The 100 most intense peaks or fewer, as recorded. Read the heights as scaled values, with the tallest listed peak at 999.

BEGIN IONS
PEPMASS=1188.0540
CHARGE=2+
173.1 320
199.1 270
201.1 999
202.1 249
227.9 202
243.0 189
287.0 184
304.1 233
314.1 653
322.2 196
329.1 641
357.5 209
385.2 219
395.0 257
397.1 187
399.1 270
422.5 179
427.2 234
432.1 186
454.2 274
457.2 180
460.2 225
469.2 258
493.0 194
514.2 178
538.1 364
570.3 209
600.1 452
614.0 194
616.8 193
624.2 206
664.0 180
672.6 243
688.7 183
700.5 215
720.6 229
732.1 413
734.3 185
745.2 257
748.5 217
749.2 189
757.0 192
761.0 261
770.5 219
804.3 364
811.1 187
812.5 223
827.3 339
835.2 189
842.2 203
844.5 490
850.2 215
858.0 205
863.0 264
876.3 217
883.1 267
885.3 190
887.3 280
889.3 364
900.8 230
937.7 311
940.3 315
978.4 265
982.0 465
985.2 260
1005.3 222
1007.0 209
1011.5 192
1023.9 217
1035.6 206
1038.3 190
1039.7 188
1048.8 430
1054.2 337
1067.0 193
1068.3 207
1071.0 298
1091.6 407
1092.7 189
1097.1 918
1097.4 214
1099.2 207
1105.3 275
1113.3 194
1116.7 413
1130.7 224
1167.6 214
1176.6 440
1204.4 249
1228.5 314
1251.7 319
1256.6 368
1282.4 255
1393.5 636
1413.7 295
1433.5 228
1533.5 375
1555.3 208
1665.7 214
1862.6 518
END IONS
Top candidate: TVLLSPAC(+57.02)ASFDQYQNFEER
Chance of being right: 99%
Molecular formula: C104H155N27O35S
Error: +1.5 ppm
Explained intensity: 18%
Bonds covered: 11 of 19
Organism: Trichodesmium erythraeum
Observed mass: 2374.093 Da
Stretches of unproven order: T1-V2, A7-C8, S10-F11, Y14-E18, E19-R20
Ions assigned: y2 304.1, y7 985.2, y8 1113.3, y9 1228.5, y11²⁺ 732.1, y12 1533.5, y14²⁺ 883.1, b2 201.1, b3 314.1, b4 427.2, b5 514.2, b8 842.2, y2-NH3 287.0, a2 173.1, a4 399.1

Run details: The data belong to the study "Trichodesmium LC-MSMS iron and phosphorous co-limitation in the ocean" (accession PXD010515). The sample was sourced from Trichodesmium erythraeum IMS101. The digesting enzyme was trypsin. Spectra were acquired on Orbitrap Fusion. Fragment tolerance: 0.5 m/z.